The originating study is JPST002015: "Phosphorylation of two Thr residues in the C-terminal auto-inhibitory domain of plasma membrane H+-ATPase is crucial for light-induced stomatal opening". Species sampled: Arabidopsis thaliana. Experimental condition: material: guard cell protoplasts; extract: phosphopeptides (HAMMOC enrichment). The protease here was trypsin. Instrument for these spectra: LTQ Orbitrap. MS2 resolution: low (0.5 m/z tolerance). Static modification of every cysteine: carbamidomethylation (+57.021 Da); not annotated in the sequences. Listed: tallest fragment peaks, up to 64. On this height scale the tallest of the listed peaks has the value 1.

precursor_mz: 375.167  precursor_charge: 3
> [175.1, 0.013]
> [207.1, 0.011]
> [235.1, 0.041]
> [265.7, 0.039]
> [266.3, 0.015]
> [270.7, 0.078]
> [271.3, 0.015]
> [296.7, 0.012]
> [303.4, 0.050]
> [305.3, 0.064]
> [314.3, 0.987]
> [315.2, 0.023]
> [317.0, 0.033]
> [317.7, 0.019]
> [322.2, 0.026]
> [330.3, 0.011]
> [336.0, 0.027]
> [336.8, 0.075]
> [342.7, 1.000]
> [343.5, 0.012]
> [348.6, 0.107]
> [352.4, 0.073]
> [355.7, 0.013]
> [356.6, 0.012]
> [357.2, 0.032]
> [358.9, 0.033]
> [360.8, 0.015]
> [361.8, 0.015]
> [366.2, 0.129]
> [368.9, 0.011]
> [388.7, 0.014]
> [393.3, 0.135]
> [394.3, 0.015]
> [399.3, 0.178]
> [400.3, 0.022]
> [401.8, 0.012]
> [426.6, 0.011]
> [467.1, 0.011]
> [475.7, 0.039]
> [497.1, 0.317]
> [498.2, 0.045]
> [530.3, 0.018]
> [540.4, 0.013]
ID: [Acetyl]-MRS[Phospho]PHAFR (very high)
Modifications: acetylation on the N-terminus and phosphorylation on S3 | Formula: C45H71N16O14PS | Explained intensity: 78% | Bonds covered: 3 of 7 | Source protein: CASP-like protein 4C1 (At3g55390, Q9M2U0) | Position in protein: 1-8 | Taxon: Arabidopsis thaliana | Neutral mass: 1122.479 Da | Residues the ladder does not order: M1-S3, P4-H5, F7-R8
Peak identities:
> [175.1, 0.013] "?"
> [207.1, 0.011] "?"
> [235.1, 0.041] "?"
> [265.7, 0.039] "?"
> [266.3, 0.015] "?"
> [270.7, 0.078] "?"
> [271.3, 0.015] "?"
> [296.7, 0.012] "?"
> [303.4, 0.050] "?"
> [305.3, 0.064] "?"
> [314.3, 0.987] "y5(2+)"
> [315.2, 0.023] "?"
> [317.0, 0.033] "?"
> [317.7, 0.019] "?"
> [322.2, 0.026] "y2"
> [330.3, 0.011] "?"
> [336.0, 0.027] "?"
> [336.8, 0.075] "?"
> [342.7, 1.000] "precursor-H3PO4(3+)"
> [343.5, 0.012] "?"
> [348.6, 0.107] "y6-H3PO4(2+)"
> [352.4, 0.073] "?"
> [355.7, 0.013] "?"
> [356.6, 0.012] "?"
> [357.2, 0.032] "?"
> [358.9, 0.033] "?"
> [360.8, 0.015] "?"
> [361.8, 0.015] "?"
> [366.2, 0.129] "b5(2+)"
> [368.9, 0.011] "?"
> [388.7, 0.014] "?"
> [393.3, 0.135] "y3"
> [394.3, 0.015] "y3 M+1"
> [399.3, 0.178] "b3-H3PO4"
> [400.3, 0.022] "b3-H3PO4 M+1"
> [401.8, 0.012] "?"
> [426.6, 0.011] "?"
> [467.1, 0.011] "?"
> [475.7, 0.039] "?"
> [497.1, 0.317] "b3"
> [498.2, 0.045] "b3 M+1"
> [530.3, 0.018] "?"
> [540.4, 0.013] "?"